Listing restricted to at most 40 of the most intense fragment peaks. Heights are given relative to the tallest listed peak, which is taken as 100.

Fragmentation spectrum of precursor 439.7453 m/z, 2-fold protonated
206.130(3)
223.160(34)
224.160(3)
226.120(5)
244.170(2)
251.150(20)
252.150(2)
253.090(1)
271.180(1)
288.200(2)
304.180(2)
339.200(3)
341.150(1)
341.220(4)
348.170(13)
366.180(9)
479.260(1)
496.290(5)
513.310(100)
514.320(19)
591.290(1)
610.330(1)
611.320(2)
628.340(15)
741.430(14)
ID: HLDPQLR (0.98)
Mods: none | Calculated mass: 877.4770 Da | Precursor error: -1.1 ppm | Cleavages seen: 4 of 6 | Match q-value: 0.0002 | Taxon: Rattus norvegicus | Neutral mass: 877.476 Da | Cleavage: one end was not made by the enzyme
Peak identities: [(226.120, "int(PQ)"), (251.150, "b2"), (271.180, "y2-NH3"), (288.200, "y2"), (339.200, "int(PQL)"), (348.170, "b3-H2O"), (366.180, "b3"), (496.290, "y4-NH3"), (513.310, "y4"), (591.290, "b5"), (610.330, "y5-H2O"), (611.320, "y5-NH3"), (628.340, "y5"), (741.430, "y6")]

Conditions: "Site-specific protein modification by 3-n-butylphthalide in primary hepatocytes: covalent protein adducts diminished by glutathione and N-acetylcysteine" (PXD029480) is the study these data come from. This one is from Rattus norvegicus. Primary rat hepatocyte proteins digested and analysed by LC-MS/MS on a Q Exactive HF-X to identify 3-OH-NBP-modified Cys, Lys and Ser sites. For digestion, trypsin was used. Acquired on Q Exactive HF-X.